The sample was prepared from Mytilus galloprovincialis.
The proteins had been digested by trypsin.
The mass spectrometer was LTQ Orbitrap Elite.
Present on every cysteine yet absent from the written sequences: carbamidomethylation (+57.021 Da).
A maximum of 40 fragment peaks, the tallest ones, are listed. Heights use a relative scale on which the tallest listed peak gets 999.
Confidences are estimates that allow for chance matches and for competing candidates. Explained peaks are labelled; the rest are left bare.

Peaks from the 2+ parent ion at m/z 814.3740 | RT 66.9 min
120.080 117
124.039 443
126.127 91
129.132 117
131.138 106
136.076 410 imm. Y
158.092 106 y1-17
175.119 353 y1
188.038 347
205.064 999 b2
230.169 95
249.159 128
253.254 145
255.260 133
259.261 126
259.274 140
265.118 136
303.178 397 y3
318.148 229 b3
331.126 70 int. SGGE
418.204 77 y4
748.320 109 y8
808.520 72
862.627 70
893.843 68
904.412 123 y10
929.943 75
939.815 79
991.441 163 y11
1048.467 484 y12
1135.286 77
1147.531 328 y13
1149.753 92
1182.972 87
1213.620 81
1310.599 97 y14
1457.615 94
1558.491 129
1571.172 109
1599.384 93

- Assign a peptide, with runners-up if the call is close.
  GM[Oxidation]LYVGSGVSGGEDGAR
P(correct): 99%
Not ruled out: nothing close